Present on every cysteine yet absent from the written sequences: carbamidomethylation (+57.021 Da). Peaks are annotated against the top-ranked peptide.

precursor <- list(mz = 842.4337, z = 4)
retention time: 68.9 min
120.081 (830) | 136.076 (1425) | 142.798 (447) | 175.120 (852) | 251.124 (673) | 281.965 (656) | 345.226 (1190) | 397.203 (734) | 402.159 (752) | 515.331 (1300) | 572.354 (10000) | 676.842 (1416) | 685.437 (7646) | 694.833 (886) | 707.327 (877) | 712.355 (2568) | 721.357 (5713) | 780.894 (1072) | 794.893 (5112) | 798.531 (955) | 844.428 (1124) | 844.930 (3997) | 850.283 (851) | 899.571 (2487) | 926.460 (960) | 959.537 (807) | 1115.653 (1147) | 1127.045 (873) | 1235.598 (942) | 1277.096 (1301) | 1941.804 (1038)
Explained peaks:
175.12 y1 +R
345.23 y3 +GL
515.33 y5 +GL
572.35 y6 +G
685.44 y7 +L
798.53 y8 +I
899.57 y9 +T
1115.65 y11 +SE
721.36 b13++
794.89 b14++ +F
844.43 b15++ +V
676.84 b12-H2O++
712.36 b13-H2O++
120.08 Imm-F
136.08 Imm-Y
Sequence: AFLERGHTEIDTAFVYSEGQSETILGGLGLR
Conf.: 80%
Could also be: AFLERGHTEIDTAFLYSDGQSETILGGLGLR (10%)
The evidence is split between these peptides.

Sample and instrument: Species of origin: Homo sapiens. The peptides come from proteins digested with trypsin. Fragmented using HCD.